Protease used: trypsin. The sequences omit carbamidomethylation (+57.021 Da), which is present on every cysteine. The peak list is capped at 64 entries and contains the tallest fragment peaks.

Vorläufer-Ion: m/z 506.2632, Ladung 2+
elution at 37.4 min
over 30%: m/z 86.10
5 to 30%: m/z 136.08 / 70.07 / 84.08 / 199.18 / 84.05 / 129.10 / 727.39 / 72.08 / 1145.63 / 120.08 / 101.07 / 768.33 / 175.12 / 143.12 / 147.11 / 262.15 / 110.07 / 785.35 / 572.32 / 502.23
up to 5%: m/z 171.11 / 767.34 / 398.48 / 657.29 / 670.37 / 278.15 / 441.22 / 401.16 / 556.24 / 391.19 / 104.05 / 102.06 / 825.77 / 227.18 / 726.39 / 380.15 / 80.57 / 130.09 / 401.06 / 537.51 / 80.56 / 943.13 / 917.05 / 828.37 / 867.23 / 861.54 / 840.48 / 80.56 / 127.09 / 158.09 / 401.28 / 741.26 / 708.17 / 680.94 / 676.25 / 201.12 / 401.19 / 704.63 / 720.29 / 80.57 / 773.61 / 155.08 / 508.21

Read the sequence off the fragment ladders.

The precursor's neutral mass is 1010.512 Da, given m/z 506.2632 and charge 2+.

y ions, from the C-terminus, starting at water plus a proton (19.018):
y1 147.11: +128.09 = K
y2 278.15: +131.04 = M
y3 441.22: +163.07 = Y
y4 556.24: +115.02 = D
y5 657.29: +101.05 = T
y6 785.35: +128.06 = Q
Step from the final y ion to the whole peptide (MH+): 226.17 = a mass that would fit L/I + L/I

Sequence with mass gaps: {226.17}QTDYMK.

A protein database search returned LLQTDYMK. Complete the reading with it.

The gap of 226.17 is LL, calculated 226.168.
Peptide mass: 1010.511 Da (calculated).

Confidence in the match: secure, 99%
Peak assignments: {"imm. Q-NH3": 84.05, "imm. K-NH3": 84.08, "imm. L/I": 86.10, "imm. Q": 101.07, "imm. M": 104.05, "y1-H2O": 129.10, "y1-NH3": 130.09, "imm. Y": 136.08, "y1": 147.11, "a2": 199.18, "b2": 227.18, "y2": 278.15, "int(TDY)": 380.15, "y3": 441.22, "int(QTDY)": 508.21, "y4": 556.24, "y5": 657.29, "y6-H2O": 767.34, "y6-NH3": 768.33, "y6": 785.35}